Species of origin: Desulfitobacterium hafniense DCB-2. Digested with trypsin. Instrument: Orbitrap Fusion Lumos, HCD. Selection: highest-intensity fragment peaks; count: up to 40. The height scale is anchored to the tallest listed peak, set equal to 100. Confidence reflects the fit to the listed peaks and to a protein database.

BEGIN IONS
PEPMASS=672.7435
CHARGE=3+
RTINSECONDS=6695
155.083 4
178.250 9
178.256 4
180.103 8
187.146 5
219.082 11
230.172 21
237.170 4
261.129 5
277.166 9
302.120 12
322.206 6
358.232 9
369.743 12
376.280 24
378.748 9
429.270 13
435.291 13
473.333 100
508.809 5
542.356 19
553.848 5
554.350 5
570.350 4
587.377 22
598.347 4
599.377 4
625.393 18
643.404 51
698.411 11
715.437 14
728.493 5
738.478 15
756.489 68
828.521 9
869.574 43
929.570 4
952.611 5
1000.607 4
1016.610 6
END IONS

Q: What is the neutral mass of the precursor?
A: 2015.209 Da; that is (m/z − 1.00728) times 3.

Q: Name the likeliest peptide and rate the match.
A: [+229.1629]-QALTLLM[+15.9949]ATLQNPK[+229.1629]
Match probability: 99%

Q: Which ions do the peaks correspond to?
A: 473.333 y2, 756.489 b5, 643.404 b4, 869.574 b6, 376.280 y1, 587.377 y3, 230.172 tag ion, 542.356 b3, 625.393 b4-H2O, 738.478 b5-H2O, 715.437 y4, 429.270 b2, 219.082 int. M[+15.9949]A, 698.411 y4-NH3, 358.232 b1, 828.521 y5, 1016.610 b7, 728.493 a5, 261.129 int. LM[+15.9949], 952.611 b7-CH4SO, 929.570 y6, 237.170 y2++, 570.350 y3-NH3, 1000.607 y7

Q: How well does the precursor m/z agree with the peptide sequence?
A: Since the calculated m/z is 672.7358, the error works out to +11.5 ppm.